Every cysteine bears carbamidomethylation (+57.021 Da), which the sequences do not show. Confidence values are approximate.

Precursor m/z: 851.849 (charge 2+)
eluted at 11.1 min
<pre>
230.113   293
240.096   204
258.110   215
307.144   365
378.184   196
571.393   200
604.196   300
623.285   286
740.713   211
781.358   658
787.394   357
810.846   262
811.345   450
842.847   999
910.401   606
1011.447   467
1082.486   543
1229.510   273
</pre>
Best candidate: QESEM(+15.99)ATEGTTGSACK [very high]
PTMs: oxidation on M5 | Formula: C64H107N19O31S2 | Intensity explained: 79% | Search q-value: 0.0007 | Observed mass: 1701.683 Da | Order not fixed by the main ion series: Q1-E2, S3-E4, G9-T10, T11-S13, C15-K16
Peak identities:
230.11	a2
240.10	b2-H2O
258.11	b2
307.14	y2
378.18	y3
604.20	b5-NH3
623.29	y6
781.36	y8
842.85	parent-H2O^2
910.40	y9
1011.45	y10
1082.49	y11
1229.51	y12

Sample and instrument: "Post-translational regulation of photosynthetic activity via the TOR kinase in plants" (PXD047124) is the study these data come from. Organism of origin: Nicotiana benthamiana. The sample: material: leaf; treatment: biotin labelling; time: 2 h; extract: streptavidin enrichment of biotinylated proteins. Proteolysis: trypsin. Data were collected with HCD fragmentation on Q Exactive.